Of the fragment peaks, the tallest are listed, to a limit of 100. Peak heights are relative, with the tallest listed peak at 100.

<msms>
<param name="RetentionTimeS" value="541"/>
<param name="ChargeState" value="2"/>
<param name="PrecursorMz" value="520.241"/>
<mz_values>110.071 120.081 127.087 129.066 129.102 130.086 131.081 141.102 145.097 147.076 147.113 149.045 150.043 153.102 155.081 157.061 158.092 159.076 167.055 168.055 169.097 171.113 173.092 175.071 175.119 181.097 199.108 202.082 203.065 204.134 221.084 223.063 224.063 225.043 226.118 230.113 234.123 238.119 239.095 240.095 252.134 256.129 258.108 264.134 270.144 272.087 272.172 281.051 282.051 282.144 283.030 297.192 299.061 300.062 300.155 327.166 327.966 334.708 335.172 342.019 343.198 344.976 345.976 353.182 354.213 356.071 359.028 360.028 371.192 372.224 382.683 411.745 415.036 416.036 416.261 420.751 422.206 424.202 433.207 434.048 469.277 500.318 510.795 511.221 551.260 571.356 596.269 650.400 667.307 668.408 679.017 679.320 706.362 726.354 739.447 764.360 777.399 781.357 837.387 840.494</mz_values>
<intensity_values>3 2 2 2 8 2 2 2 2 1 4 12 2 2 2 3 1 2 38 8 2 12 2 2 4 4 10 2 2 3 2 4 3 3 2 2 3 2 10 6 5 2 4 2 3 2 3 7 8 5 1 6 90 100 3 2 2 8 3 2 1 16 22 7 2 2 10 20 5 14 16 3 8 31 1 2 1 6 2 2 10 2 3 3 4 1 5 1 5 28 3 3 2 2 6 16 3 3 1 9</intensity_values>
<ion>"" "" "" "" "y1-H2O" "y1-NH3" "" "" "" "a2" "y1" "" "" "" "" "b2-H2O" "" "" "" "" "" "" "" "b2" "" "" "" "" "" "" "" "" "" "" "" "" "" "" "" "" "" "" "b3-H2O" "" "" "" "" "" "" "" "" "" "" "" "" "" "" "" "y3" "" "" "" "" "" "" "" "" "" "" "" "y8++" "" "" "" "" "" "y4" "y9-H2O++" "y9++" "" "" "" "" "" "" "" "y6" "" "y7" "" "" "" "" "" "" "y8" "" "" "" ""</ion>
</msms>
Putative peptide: SSTPASSSGMK
Chance of being right: 90%
Close rivals: none found
Molecular formula: C40H70N12O18S | Monoisotopic mass: 1038.4652 Da | Share of listed intensity explained: 11% | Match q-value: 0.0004 | Protein: Uncharacterized protein (A0A0F7SNZ8) | Position in protein: 218-228 | Measured neutral mass: 1038.467 Da | Residues the ladder does not order: G9-M10
Likely also present: TPTAPAKPAGK, 2+, precursor 519.80. Ions: 199.108 b2, 204.134 y2, 300.155 b3, 371.192 b4, 372.224 y4, 500.318 y5, 571.356 y6, 668.408 y7, 739.447 y8, 840.494 y9

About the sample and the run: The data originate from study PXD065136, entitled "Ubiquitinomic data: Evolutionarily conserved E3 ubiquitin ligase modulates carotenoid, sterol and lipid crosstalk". Species of origin: Phaffia rhodozyma. The sample: strain: CBS 6938; material: cells; time: 12 h culture; extract: K-ε-GG ubiquitin remnant peptide enrichment. Digestion of the proteins employed trypsin. Acquisition: HCD on Q Exactive HF-X.